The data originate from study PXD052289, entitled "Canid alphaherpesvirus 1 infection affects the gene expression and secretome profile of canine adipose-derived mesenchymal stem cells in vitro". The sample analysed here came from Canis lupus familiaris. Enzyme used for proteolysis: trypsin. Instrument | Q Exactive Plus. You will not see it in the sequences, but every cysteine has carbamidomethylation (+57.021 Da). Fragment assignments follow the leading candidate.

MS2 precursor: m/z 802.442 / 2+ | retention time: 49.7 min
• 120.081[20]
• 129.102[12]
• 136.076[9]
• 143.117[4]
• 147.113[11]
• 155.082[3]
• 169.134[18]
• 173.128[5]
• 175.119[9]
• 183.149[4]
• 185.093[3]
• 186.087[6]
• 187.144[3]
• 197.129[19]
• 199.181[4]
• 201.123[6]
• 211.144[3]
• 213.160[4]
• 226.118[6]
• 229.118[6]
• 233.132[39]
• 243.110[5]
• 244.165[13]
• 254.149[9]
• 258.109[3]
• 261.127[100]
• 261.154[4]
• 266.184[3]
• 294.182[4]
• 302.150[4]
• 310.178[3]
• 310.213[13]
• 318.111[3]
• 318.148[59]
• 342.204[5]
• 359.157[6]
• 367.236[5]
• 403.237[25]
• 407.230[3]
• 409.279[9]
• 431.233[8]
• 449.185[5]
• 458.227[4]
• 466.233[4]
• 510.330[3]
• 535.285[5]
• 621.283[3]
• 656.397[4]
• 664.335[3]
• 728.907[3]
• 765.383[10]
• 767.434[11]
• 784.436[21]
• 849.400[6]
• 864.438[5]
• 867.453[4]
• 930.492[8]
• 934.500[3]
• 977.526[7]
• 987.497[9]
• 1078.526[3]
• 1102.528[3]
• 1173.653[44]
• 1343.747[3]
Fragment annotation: [(129.102, "y1-18"), (136.076, "Imm-Y"), (147.113, "y1"), (173.128, "int(VT-28)"), (183.149, "int(IP-28)"), (197.129, "b2-64"), (201.123, "int(VT)"), (211.144, "int(IP)"), (213.160, "int(VI)"), (233.132, "a2"), (244.165, "y2"), (254.149, "b3-64"), (258.109, "int(EQ)"), (261.127, "b2"), (310.213, "int(IPV)"), (318.148, "b3"), (359.157, "int(TEQ)"), (367.236, "b4-64"), (403.237, "a4"), (407.230, "y3"), (409.279, "int(PVIV)"), (431.233, "b4"), (458.227, "int(VTEQ)"), (510.330, "int(PVIVT)"), (535.285, "y4"), (664.335, "y5"), (765.383, "y6"), (864.438, "y7"), (977.526, "y8"), (1173.653, "y10"), (1343.747, "y12")]
Likeliest peptide: M[+15.9949]LGIPVIVTEQYPK (confidence 0.99)
Mods: oxidation on M1
Molecular formula: C74H122N16O21S
Calculated mass: 1602.8691 Da
Bonds covered: 11 of 13
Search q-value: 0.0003